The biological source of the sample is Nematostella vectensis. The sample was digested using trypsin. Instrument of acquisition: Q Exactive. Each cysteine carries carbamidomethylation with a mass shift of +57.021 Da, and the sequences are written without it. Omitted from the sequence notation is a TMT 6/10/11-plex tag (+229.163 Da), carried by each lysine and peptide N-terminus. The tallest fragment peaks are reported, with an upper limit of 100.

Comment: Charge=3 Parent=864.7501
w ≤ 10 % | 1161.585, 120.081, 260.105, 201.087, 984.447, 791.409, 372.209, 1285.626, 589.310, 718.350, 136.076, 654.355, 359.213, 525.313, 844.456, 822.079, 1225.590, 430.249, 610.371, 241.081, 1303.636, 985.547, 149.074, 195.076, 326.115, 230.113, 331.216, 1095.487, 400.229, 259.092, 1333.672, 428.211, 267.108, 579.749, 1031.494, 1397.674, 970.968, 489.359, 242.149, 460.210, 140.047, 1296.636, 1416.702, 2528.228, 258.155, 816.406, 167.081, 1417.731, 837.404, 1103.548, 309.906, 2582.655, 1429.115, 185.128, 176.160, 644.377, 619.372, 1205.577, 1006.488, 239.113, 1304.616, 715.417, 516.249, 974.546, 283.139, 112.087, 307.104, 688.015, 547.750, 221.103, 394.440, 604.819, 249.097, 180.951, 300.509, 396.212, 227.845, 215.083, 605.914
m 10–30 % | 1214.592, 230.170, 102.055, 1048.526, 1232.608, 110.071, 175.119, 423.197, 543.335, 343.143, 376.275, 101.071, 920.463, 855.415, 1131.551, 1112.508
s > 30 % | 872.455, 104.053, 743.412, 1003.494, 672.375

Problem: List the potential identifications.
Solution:
#1 EALEAEMQTAIQEHEAM(ox)LM(ox)R	very high

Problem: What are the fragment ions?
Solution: 175.119 -> y1, 460.210 -> y7++, 359.213 -> b1, 430.249 -> b2, 543.335 -> b3, 672.375 -> b4, 743.412 -> b5, 872.455 -> b6, 1003.494 -> b7, 1131.551 -> b8, 1232.608 -> b9, 1303.636 -> b10, 258.155 -> y2-CH4SO, 589.310 -> y5-CH4SO, 718.350 -> y6-CH4SO, 855.415 -> y7-CH4SO, 428.211 -> y7-CH4SO++, 1112.508 -> y9-CH4SO, 579.749 -> y9-H2O++, 1225.590 -> y10-CH4SO, 1296.636 -> y11-CH4SO, 1397.674 -> y12-CH4SO, 1214.592 -> b9-H2O, 1285.626 -> b10-H2O, 331.216 -> a1, 644.377 -> a4, 715.417 -> a5, 844.456 -> a6, 185.128 -> internal AL, 201.087 -> internal EA, 230.113 -> internal QT, 239.113 -> internal EH-CO, 242.149 -> internal IQ, 249.097 -> internal EH-H2O, 260.105 -> internal MQ, 267.108 -> internal EH, 101.071 -> imm. Q, 102.055 -> imm. E, 104.053 -> imm. M, 110.071 -> imm. H, 112.087 -> imm. R-NH3, 230.170 -> tag ion

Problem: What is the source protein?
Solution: RRM domain-containing protein (NEMVEDRAFT_v1g112507, A7SBS2), residues 229 to 248.

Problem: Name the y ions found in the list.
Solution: y1 and y7.

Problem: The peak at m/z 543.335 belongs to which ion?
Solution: Peak at m/z 543.335, assigned b3: the first 3 residues (EAL), charge 1+.